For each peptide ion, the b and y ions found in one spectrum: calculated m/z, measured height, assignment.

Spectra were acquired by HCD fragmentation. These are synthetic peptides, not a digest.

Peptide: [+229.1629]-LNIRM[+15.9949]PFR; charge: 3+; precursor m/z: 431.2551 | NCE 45
-----
175.119	740 "y1"
210.124	50 "y3 2+"
322.187	120 "y2"
343.254	550 "b1"
363.745	490 "b4 2+"
418.234	40 "y6 2+"
419.240	390 "y3"
457.297	1000 "b2"
475.255	20 "y7 2+"
570.381	260 "b3"
-----

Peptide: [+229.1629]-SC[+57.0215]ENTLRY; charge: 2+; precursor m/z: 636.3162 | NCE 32
-----
182.081	290 "y1"
317.202	230 "b1"
338.182	100 "y2"
451.266	90 "y3"
477.233	150 "b2"
545.779	830 "b7 2+"
552.314	90 "y4"
606.275	520 "b3"
666.357	420 "y5"
720.318	490 "b4"
795.400	110 "y6"
821.366	1000 "b5"
934.450	500 "b6"
955.430	330 "y7"
-----

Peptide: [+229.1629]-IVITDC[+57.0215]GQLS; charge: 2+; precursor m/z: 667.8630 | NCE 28
-----
106.050	30 "y1"
219.134	480 "y2"
343.254	100 "b1"
442.323	260 "b2"
555.407	840 "b3"
656.454	490 "b4"
771.481	750 "b5"
931.512	410 "b6"
988.534	260 "b7"
992.472	90 "y9"
1116.592	1000 "b8"
-----

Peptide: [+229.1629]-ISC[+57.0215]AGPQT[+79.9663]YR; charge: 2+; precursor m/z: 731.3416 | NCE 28
-----
175.119	370 "y1"
338.182	1000 "y2"
343.254	380 "b1"
430.286	70 "b2"
590.317	120 "b3"
661.354	210 "b4"
718.376	270 "b5"
801.329	50 "y6"
943.487	130 "b7"
1119.429	70 "y9"
-----

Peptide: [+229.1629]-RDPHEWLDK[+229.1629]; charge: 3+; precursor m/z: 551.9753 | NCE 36
-----
193.639	30 "b1 2+"
251.153	380 "b2 2+"
299.679	20 "b3 2+"
302.697	10 "y3 2+"
368.209	330 "b4 2+"
376.276	720 "y1"
386.271	130 "b1"
432.730	570 "b5 2+"
491.303	630 "y2"
501.298	1000 "b2"
525.770	260 "b6 2+"
528.787	280 "y6 2+"
577.314	550 "y7 2+"
582.312	150 "b7 2+"
598.351	20 "b3"
604.387	620 "y3"
639.825	330 "b8 2+"
735.410	90 "b4"
790.466	770 "y4"
864.453	80 "b5"
919.509	460 "y5"
1050.532	20 "b6"
1056.568	20 "y6"
1153.620	110 "y7"
1163.616	20 "b7"
1278.643	20 "b8"
-----

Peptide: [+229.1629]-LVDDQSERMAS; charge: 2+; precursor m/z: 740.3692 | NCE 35
-----
106.050	30 "y1"
177.087	60 "y2"
308.127	20 "y3"
343.254	630 "b1"
442.323	370 "b2"
464.229	310 "y4"
557.350	800 "b3"
586.809	600 "b8 2+"
593.271	50 "y5"
652.329	190 "b9 2+"
672.377	1000 "b4"
680.303	90 "y6"
687.848	300 "b10 2+"
800.435	310 "b5"
808.362	940 "y7"
887.467	200 "b6"
923.389	650 "y8"
1016.510	170 "b7"
1038.416	240 "y9"
1137.484	330 "y10"
-----

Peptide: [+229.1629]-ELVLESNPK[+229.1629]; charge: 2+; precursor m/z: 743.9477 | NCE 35
-----
359.213	620 "b1"
376.276	160 "y1"
472.297	600 "b2"
473.328	1000 "y2"
571.365	600 "b3"
587.371	100 "y3"
674.403	240 "y4"
684.449	260 "b4"
803.446	160 "y5"
813.492	220 "b5"
900.524	130 "b6"
916.530	200 "y6"
1014.567	140 "b7"
1015.599	160 "y7"
1128.683	50 "y8"
-----

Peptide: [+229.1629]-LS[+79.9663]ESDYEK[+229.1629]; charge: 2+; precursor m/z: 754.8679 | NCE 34
-----
343.254	670 "b1"
376.276	770 "y1"
505.318	210 "y2"
510.253	60 "b2"
639.295	50 "b3"
668.382	1000 "y3"
726.327	20 "b4"
783.409	180 "y4"
841.354	80 "b5"
870.441	270 "y5"
999.483	250 "y6"
1133.460	30 "b7"
1166.482	20 "y7"
-----

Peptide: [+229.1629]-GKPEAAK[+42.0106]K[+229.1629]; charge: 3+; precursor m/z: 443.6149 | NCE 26
-----
273.694	180 "y2 2+"
309.213	150 "y3 2+"
321.195	40 "b4 2+"
344.731	120 "y4 2+"
356.713	290 "b5 2+"
376.276	520 "y1"
392.232	150 "b6 2+"
409.253	10 "y5 2+"
415.287	1000 "b2"
457.779	640 "y6 2+"
477.285	110 "b7 2+"
546.381	350 "y2"
617.418	340 "y3"
641.382	150 "b4"
688.456	220 "y4"
712.419	70 "b5"
783.456	30 "b6"
817.498	50 "y5"
-----